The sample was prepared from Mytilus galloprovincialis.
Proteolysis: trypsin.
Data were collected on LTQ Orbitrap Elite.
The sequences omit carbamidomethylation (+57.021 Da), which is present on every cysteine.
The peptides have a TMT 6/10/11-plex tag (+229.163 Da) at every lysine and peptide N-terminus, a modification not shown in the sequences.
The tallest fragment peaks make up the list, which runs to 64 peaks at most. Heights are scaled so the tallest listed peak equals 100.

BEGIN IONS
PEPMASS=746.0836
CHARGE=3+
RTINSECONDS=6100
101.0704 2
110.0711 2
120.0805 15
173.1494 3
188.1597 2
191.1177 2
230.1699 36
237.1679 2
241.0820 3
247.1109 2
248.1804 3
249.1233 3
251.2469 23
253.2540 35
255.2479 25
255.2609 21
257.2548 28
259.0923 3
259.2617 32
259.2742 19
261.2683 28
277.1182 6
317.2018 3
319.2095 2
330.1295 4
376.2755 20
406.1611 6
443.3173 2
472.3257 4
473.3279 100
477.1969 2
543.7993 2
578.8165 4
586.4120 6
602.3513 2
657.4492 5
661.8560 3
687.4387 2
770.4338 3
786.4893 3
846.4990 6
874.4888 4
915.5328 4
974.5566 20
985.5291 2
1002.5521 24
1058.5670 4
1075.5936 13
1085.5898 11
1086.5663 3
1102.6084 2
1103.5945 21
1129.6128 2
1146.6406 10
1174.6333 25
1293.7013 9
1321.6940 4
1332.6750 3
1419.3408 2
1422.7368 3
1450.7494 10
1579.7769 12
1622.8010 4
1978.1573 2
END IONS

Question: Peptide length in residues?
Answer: Number of residues: 17.

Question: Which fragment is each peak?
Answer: 101.0704 imm Q, 120.0805 imm F, 230.1699 cleaved tag, 237.1679 y2^2, 241.0820 int(EE-H2O), 249.1233 int(FE-CO), 259.0923 int(EE), 277.1182 int(FE), 330.1295 int(EEA), 376.2755 y1, 406.1611 int(FEE), 473.3279 y2, 477.1969 int(AFEE), 578.8165 b10-H2O^2, 586.4120 y3, 657.4492 y4, 770.4338 b6-NH3, 786.4893 y5, 846.4990 a7, 874.4888 b7, 915.5328 y6, 974.5566 a8, 985.5291 b8-NH3, 1002.5521 b8, 1085.5898 b9-H2O, 1086.5663 b9-NH3, 1103.5945 b9, 1146.6406 a10, 1174.6333 b10, 1293.7013 a11, 1321.6940 b11, 1450.7494 b12, 1579.7769 b13

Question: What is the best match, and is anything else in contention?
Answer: RLSSGGSQTAFEEAIPK
Match confidence: 99%
Also possible: none found

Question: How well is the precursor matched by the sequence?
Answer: m/z (calc) = 746.0828; error = +1.1 ppm.

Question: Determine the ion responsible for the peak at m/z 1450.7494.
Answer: m/z 1450.7494 is assigned as b12, that is, the first 12 residues (RLSSGGSQTAFE), charge 1+.